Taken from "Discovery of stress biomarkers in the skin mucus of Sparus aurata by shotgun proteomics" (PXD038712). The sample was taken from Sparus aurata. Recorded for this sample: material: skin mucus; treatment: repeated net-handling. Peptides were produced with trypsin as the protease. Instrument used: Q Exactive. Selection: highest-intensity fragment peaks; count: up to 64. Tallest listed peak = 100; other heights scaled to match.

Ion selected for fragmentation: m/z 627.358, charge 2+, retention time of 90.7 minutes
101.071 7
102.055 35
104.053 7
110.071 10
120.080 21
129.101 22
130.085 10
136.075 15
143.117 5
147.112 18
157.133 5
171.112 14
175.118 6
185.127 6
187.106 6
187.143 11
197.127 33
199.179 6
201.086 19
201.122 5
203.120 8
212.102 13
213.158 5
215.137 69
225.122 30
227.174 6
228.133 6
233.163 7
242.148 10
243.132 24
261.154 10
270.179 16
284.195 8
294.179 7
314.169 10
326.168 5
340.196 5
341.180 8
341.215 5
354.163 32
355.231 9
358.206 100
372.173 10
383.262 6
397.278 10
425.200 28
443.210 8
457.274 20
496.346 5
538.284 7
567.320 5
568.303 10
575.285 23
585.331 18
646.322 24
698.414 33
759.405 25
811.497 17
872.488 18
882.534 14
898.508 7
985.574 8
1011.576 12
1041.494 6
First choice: ELEALIQVPNK - 99%
Chemical formula: C56H96N14O18 | Neutral mass: 1252.701 Da | Order not shown by the fragments: E1-L2
Identified fragments:
358.21  y3
215.14  a2
102.06  a1
197.13  int(VP)
698.41  y6
354.16  b3-H2O
225.12  b2-H2O
425.20  b4-H2O
243.13  b2
129.10  y1-H2O
457.27  y4
201.09  int(EA)
147.11  y1
585.33  y5
811.50  y7
882.53  y8
212.10  int(PN)
1011.58  y9
242.15  int(IQ)
314.17  int(LEA)
261.15  y2
130.09  y1-NH3
568.30  y5-NH3
372.17  b3
355.23  int(LIQ)
443.21  b4
341.18  y3-NH3
101.07  Q immonium
538.28  b5-H2O
199.18  int(LI-CO)
228.13  int(QV)
227.17  int(LI)
185.13  int(AL)
340.20  y3-H2O
341.22  int(IQV)
157.13  int(AL-CO)